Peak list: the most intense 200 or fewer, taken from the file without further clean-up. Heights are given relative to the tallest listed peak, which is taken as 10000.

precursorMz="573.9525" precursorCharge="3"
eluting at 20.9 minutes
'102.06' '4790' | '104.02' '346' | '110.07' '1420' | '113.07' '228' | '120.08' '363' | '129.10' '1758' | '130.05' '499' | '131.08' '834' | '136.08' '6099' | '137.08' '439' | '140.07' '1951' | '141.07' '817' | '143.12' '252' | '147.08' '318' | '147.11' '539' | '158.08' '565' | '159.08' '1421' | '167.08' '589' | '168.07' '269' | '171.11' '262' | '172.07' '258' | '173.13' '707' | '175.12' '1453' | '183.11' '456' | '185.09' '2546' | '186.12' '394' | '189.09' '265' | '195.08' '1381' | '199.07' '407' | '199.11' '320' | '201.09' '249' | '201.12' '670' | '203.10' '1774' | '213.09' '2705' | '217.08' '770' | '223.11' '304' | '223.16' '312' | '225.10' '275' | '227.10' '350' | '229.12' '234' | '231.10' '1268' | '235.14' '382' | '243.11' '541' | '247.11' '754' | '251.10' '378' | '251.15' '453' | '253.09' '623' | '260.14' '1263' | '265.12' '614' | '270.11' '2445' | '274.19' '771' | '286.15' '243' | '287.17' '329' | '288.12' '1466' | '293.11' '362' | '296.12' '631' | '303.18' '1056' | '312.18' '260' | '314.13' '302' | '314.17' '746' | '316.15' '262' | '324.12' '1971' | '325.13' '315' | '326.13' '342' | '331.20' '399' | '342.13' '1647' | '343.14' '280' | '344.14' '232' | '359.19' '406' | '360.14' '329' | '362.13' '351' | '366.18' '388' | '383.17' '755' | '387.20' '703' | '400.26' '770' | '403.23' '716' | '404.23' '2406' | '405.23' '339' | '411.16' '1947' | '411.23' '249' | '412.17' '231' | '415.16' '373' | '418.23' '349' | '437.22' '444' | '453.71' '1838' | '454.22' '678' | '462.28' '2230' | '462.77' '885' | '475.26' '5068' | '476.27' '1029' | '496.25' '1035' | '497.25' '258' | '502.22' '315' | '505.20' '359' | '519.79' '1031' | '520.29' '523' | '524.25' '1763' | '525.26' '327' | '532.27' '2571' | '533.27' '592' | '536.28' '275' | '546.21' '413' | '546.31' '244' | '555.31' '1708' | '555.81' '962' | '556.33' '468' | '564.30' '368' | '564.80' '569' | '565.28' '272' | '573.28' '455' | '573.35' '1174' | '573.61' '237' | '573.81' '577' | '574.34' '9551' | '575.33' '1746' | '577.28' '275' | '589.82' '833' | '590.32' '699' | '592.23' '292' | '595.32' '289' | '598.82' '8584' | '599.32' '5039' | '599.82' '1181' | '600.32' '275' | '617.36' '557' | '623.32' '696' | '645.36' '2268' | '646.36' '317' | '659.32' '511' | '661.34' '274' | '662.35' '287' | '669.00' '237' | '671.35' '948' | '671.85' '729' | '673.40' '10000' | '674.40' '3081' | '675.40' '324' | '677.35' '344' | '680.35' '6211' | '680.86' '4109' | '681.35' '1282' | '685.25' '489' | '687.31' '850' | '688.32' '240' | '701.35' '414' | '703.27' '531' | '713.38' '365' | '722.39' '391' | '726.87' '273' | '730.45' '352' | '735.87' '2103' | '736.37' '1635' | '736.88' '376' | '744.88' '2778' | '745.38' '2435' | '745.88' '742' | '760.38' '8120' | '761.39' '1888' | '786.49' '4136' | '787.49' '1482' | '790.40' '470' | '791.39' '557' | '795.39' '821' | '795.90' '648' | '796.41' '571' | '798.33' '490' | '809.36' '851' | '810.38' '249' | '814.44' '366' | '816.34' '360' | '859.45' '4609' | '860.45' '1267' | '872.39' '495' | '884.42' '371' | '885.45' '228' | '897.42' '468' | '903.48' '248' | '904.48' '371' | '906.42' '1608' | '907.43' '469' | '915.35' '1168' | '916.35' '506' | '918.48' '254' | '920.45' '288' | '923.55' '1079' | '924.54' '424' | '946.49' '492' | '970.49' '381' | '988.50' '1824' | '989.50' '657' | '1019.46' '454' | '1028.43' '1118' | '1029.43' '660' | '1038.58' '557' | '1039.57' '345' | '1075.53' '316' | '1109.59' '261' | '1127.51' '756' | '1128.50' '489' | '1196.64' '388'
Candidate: ETEYSADHIVVATGAR with an M+1 precursor
Est. probability: 90%
Modified residues: none | Monoisotopic mass: 1717.8271 Da | Share of listed intensity explained: 49%
Identified fragments:
mz,ion
673.40,y7
598.82,y12++
680.35,y13++
136.08,imm(Y)
475.26,y5
599.32,y12++ iso1
102.06,a1
680.86,y13++ iso1
674.40,y7 iso1
744.88,y14++
213.09,b2-H2O
745.38,y14++ iso1
404.23,y4
462.28,y9++
735.87,y14-H2O++
411.16,internal-SADH
203.10,a2
555.31,y11++
342.13,b3-H2O
736.37,y14-H2O++ iso1
175.12,y1
110.07,imm(H)
681.35,y13++ iso2
231.10,b2
599.82,y12++ iso2
915.35,b8-H2O
1028.43,b9-H2O
923.55,y9
303.18,y3
519.79,y10++
476.27,y5 iso1
555.81,y11++ iso1
671.35,y13-H2O++
462.77,y9++ iso1
589.82,y12-H2O++
1127.51,b10-H2O
745.88,y14++ iso2
671.85,y13-H2O++ iso1
387.20,y4-NH3
590.32,y12-H2O++ iso1
1029.43,b9-H2O iso1
253.09,internal-DH
265.12,internal-EY-CO
520.29,y10++ iso1
916.35,b8-H2O iso1
251.15,internal-HI
137.08,imm(Y) iso1
1196.64,y12
366.18,internal-DHI
251.10,internal-YS
736.88,y14-H2O++ iso2
293.11,internal-EY
505.20,b4-H2O
405.23,y4 iso1
360.14,b3
675.40,y7 iso2
223.16,internal-HI-CO
223.11,internal-YS-CO
592.23,b5-H2O
343.14,b3-H2O iso1
225.10,internal-DH-CO
600.32,y12++ iso3
171.11,internal-VA
143.12,internal-VA-CO
286.15,y3-NH3
573.61,prec+++
412.17,internal-SADH iso1
Likely interfering peptide: ASEVDIEEVR, charge 2, m/z 573.78; its peaks: b2 159.08, y2 274.19, b3 288.12, y3 403.23, b5 502.22, y4 532.27, y5 645.36, y6 760.38, y7 859.45, y8 988.50, y9 1075.53

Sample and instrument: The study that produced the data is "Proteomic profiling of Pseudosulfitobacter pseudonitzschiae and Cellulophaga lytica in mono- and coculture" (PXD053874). Species in the dataset: Cellulophaga lytica and Pseudosulfitobacter pseudonitzschiae. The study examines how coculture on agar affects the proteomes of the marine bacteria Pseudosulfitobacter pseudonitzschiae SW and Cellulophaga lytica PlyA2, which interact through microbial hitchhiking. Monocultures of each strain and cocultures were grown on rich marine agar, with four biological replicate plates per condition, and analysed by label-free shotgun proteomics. Conditions of this sample: material: cells from agar colonies; medium: RMAR agar (1.2% agar). The digesting enzyme was trypsin. How were the spectra acquired? On Orbitrap Exploris 480, using HCD.